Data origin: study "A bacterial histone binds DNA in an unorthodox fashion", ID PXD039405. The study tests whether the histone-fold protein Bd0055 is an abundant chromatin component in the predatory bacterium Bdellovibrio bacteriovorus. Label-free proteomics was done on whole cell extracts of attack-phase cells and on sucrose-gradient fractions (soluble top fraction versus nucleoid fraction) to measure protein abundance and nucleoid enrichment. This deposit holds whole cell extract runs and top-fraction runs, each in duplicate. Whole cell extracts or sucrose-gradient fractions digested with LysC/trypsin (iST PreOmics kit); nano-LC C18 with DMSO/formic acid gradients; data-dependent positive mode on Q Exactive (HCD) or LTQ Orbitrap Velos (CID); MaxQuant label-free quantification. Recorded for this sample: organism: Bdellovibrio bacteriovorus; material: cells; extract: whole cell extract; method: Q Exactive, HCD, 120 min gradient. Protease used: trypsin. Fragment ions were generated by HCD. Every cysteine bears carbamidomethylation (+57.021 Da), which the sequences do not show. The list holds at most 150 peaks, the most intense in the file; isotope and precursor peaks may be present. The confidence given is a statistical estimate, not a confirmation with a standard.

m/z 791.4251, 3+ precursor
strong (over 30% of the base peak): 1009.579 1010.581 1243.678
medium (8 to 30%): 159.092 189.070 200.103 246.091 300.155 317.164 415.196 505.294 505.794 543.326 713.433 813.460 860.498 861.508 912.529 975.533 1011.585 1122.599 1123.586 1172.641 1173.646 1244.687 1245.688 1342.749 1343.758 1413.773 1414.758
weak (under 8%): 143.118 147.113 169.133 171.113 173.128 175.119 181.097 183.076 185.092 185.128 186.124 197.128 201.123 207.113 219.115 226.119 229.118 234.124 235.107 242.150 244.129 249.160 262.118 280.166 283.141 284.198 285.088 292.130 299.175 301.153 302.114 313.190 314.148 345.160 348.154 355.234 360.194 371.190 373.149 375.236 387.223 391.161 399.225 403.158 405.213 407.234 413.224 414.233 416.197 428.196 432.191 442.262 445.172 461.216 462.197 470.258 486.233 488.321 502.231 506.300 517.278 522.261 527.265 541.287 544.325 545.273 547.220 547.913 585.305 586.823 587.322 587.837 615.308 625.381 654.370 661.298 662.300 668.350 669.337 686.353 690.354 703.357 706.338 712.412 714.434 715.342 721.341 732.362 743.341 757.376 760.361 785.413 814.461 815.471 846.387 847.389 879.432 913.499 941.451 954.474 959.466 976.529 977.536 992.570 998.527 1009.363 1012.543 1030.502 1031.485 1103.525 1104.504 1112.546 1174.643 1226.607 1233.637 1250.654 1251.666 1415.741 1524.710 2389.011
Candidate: MGGVSLWDLAVAYPVTSHLTVR (good)
Modified residues: none | Elemental formula: C108H170N28O30S | Monoisotopic mass: 2371.2358 Da | Explained intensity: 67% | Cleavages seen: 18 of 21 | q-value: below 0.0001 | Source protein: Vitamin B12 transporter BtuB (btuB, Q8X714) | Protein's organism: Escherichia coli | Precursor neutral mass: 2371.253 Da | Stretches of unproven order: M1-G2, W7-D8, T20-V21
Matched peaks:
143.118	int. AV-CO
159.092	W immonium
169.133	int. PV-CO
171.113	int. AV
173.128	int. SL-CO
175.119	y1
185.128	int. LA
189.070	b2
197.128	int. PV
201.123	int. SL
207.113	int. AY-CO
226.119	int. GVS-H2O
229.118	int. DL
235.107	int. AY
242.150	int. AVA
244.129	int. GVS
246.091	b3
284.198	int. LAV
300.155	int. DLA
301.153	int. GGVS
302.114	int. WD
313.190	y5 2+
317.164	a4
345.160	b4
355.234	int. LAVA
360.194	int. YPV
375.236	y3
399.225	int. DLAV
405.213	int. AVAY
407.234	y7 2+
415.196	int. LWD
416.197	int. LWD iso1
432.191	b5
486.233	int. WDLA
488.321	y4
502.231	int. SLWD
505.294	y9 2+
505.794	y9 2+ iso1
506.300	y9 2+ iso2
517.278	a6
527.265	b6-H2O
545.273	b6
586.823	y10 2+
587.322	y10 2+ iso1
625.381	y5
712.412	y6
785.413	precursor-H2O 3+
813.460	y7
814.461	y7 iso1
815.471	y7 iso2
846.387	b8
847.389	b8 iso1
912.529	y8
941.451	b9-H2O
959.466	b9
1009.579	y9
1010.581	y9 iso1
1011.585	y9 iso2
1030.502	b10
1172.641	y10
1173.646	y10 iso1
1174.643	y10 iso2
1243.678	y11
1244.687	y11 iso1
1245.688	y11 iso2
1342.749	y12
1343.758	y12 iso1
1413.773	y13